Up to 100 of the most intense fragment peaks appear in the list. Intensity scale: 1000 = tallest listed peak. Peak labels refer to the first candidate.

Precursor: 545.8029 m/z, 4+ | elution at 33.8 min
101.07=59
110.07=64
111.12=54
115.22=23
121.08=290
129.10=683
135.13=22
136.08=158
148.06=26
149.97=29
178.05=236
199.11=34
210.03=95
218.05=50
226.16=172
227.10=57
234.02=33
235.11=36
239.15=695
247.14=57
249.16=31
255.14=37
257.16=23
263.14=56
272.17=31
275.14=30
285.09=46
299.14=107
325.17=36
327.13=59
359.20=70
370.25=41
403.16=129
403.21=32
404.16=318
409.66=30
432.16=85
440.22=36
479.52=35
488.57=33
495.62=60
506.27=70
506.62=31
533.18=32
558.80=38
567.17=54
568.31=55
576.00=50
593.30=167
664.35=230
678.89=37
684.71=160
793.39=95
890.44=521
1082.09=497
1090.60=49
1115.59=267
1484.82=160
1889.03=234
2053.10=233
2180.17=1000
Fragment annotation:
272.17	y2
359.20	y3
506.27	y4
593.30	y5
664.35	y6
793.39	y7
890.44	y8
1115.59	y10
678.89	y12++
1484.82	y14
495.62	y14+++
576.00	y16+++
1889.03	y17
684.71	y18+++
568.31	b4
255.14	y2-NH3
275.14	b2-NH3
1090.60	prec++
257.16	internal-GAK
370.25	internal-GAKI
440.22	internal-YYL
101.07	imm(Q)
136.08	imm(Y)
Putative IDs:
1. KYYLQGAKIPKPEASFSPR: confident
Modifications: none | Calculated monoisotopic mass: 2179.1790 Da | Cleavages seen: 14 of 18 | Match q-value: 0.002 | Species: Homo sapiens | Measured neutral mass: 2179.182 Da

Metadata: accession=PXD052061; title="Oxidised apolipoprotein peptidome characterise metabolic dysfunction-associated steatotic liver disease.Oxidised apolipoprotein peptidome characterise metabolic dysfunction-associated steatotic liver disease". The analysed material came from Homo sapiens. Sample details: material: serum. No protease step here; the peptides were measured undigested. Instrument | Q Exactive.